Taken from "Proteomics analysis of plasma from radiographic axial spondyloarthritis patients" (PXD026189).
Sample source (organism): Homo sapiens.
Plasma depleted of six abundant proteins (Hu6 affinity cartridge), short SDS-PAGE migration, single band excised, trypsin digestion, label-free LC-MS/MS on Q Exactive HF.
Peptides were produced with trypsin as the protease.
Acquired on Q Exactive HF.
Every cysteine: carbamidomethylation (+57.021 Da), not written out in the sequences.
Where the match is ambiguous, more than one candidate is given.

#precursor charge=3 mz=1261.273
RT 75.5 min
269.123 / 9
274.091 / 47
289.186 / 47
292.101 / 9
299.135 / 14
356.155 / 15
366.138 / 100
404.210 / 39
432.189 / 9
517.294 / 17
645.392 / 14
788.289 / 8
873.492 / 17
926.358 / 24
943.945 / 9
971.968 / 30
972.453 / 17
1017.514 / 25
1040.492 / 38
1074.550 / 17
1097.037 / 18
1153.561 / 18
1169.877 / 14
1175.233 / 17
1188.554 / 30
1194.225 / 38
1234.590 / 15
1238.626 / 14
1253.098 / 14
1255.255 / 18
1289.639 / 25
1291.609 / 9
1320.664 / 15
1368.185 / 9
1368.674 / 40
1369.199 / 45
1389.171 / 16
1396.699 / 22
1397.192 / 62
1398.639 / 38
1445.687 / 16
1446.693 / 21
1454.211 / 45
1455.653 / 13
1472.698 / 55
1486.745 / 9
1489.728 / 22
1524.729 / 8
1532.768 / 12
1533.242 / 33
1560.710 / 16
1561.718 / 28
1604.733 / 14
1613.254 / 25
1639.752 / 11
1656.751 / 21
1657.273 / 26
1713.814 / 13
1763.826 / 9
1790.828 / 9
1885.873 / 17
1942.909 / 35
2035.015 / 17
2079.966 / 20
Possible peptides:
  SLGPNSCSANGPGLYLIHGPNLYCYSDVEKLN[Deamidated]AAK via the M+1 peak (90%)
Chemical formula: C165H254N44O54S2
Explained intensity: 54%
Taxon: Homo sapiens
Precursor neutral mass: 3780.797 Da (M+1 peak)
Order taken from the database: S1-L2, G3-P4, P12-Y15, P20-L22, Y25-D27, V28-E29, A33-K35
Ions assigned: int(GPN) at 269.123, y3 at 289.186, int(PNS) at 299.135, int(GPNS) at 356.155, y4 at 404.210, y5 at 517.294, y6 at 645.392, y8 at 873.492, y17(2+) at 971.968, y18(2+) at 1040.492, y19(2+) at 1097.037, y20(2+) at 1153.561, y33(3+) at 1194.225, y11 at 1238.626, p-NH3(3+) at 1255.255, y24(2+) at 1368.674, y25(2+) at 1397.192, y12 at 1398.639, y26-NH3(2+) at 1445.687, y26(2+) at 1454.211, y27(2+) at 1489.728, y28-NH3(2+) at 1524.729, y28(2+) at 1533.242, y13 at 1561.718, y29-NH3(2+) at 1604.733, y29(2+) at 1613.254, y30(2+) at 1656.751, y31(2+) at 1713.814, y33(2+) at 1790.828, y16 at 1885.873, y17 at 1942.909, y18 at 2079.966